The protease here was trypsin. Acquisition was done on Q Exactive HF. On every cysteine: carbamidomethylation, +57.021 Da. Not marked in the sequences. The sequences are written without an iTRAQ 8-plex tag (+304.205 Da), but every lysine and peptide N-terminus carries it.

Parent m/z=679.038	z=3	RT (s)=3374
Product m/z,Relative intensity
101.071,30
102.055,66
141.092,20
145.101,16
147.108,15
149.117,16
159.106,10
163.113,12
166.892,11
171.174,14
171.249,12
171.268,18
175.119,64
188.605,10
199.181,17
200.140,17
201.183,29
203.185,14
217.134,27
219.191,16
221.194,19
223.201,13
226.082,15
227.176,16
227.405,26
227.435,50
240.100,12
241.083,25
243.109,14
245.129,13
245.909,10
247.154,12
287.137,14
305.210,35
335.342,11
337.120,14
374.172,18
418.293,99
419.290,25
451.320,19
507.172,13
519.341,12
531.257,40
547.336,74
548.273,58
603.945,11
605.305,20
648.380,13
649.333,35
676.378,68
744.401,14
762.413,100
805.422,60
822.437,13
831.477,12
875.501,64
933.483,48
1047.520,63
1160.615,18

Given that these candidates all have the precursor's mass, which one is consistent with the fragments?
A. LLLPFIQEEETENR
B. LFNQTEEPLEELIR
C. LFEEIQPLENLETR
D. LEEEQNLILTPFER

Candidate D: LEEEQNLILTPFER. The matched b and y ions number 2 for A, 2 for B, 2 for C and 12 for D.

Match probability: 99%
Peak identities: Imm-Q at 101.071, Imm-E at 102.055, y1 at 175.119, int. LI-CO at 199.181, int. PF-CO at 217.134, int. LI at 227.176, int. QN at 243.109, int. PF at 245.129, y2-NH3 at 287.137, whole tag at 305.210, int. PFE at 374.172, b1 at 418.293, a2 at 519.341, y4-NH3 at 531.257, b2 at 547.336, y4 at 548.273, a3 at 648.380, y5 at 649.333, b3 at 676.378, y6-H2O at 744.401, y6 at 762.413, b4 at 805.422, y7 at 875.501, b5 at 933.483, b6 at 1047.520, b7 at 1160.615